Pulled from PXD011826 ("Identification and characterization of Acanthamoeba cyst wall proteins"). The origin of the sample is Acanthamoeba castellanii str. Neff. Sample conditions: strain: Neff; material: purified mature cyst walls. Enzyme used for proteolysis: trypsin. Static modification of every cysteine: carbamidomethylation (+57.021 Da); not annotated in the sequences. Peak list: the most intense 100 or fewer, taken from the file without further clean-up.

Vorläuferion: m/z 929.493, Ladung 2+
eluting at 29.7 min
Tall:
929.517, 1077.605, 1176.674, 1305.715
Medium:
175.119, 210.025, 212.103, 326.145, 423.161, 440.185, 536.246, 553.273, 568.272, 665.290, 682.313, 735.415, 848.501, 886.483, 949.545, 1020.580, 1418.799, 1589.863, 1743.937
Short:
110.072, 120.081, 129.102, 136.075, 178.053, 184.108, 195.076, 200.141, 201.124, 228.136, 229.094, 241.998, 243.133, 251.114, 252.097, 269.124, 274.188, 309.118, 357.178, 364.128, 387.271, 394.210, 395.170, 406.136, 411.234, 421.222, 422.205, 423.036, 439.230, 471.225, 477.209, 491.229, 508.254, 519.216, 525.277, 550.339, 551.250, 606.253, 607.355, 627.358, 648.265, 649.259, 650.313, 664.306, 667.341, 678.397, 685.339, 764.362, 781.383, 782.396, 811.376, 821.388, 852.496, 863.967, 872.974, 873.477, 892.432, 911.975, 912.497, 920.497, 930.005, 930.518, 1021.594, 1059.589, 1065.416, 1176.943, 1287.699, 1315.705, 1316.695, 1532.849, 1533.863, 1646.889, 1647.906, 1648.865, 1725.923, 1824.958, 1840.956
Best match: NPGGNIEVGATLGAGYIVR (prob. 0.99)
Modifications: none
Formula: C81H132N24O26
Theoretical neutral mass: 1856.9745 Da
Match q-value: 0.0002
Taxon: Acanthamoeba castellanii
Measured neutral mass: 1856.971 Da
What each peak is: imm. Y at 136.08; y1 at 175.12; a2 at 184.11; b2-17 at 195.08; internal-NI-28 at 200.14; b2 at 212.10; internal-NI at 228.14; internal-GGN at 229.09; internal-IE at 243.13; b3-18 at 251.11; b3-17 at 252.10; b3 at 269.12; y2 at 274.19; b4-17 at 309.12; b4 at 326.15; internal-NIE at 357.18; y3 at 387.27; b5-17 at 423.16; internal-PGGNI at 439.23; b5 at 440.19; a6 at 525.28; b6-17 at 536.25; y4 at 550.34; b6 at 553.27; internal-PGGNIE at 568.27; y5 at 607.36; b7-18 at 664.31; b7-17 at 665.29; y6 at 678.40; b7 at 682.31; y7 at 735.42; b8-17 at 764.36; b8 at 781.38; y8 at 848.50; y18-17^2 at 863.97; p-18^2 at 920.50; y9 at 949.55; y10 at 1020.58; y11-18 at 1059.59; y11 at 1077.61; y12 at 1176.67; y13-18 at 1287.70; y13 at 1305.72; y14 at 1418.80; y15 at 1532.85; y15 isotope at 1533.86; y16 at 1589.86; y17 at 1646.89; y17 isotope at 1647.91; y18-18 at 1725.92; y18 at 1743.94